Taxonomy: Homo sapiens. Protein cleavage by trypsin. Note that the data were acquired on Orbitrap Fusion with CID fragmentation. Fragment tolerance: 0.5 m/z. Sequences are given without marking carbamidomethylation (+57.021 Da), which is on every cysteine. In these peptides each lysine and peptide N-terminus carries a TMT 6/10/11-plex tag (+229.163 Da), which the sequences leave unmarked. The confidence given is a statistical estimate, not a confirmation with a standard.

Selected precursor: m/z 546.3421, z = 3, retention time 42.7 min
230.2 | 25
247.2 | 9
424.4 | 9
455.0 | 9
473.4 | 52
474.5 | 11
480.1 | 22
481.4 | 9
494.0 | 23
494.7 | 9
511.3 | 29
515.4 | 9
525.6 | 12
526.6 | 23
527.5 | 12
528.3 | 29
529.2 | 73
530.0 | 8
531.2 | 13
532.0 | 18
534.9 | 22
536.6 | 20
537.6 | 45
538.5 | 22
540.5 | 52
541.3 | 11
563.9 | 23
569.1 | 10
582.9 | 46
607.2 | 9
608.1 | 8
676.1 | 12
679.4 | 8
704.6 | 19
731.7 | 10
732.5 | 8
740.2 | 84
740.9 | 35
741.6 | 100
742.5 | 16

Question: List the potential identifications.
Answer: GHSPAQKPK, probability 0.99

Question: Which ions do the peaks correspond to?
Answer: 424.4 = b2 | 473.4 = y2 | 474.5 = y2 M+1 | 480.1 = y4++ | 511.3 = b3 | 515.4 = y5++ | 540.5 = p-H2O+++ | 563.9 = y6++ | 582.9 = b7++ | 676.1 = y8++ | 679.4 = b5

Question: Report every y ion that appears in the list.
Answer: y2, y4, y5, y6 and y8.

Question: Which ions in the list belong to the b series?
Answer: b2, b3, b5 and b7.

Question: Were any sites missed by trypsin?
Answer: Count: 0.

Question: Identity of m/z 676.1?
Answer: Ion: y8++. m/z: 676.1. Corresponds to the last 8 residues (HSPAQKPK), charge 2+.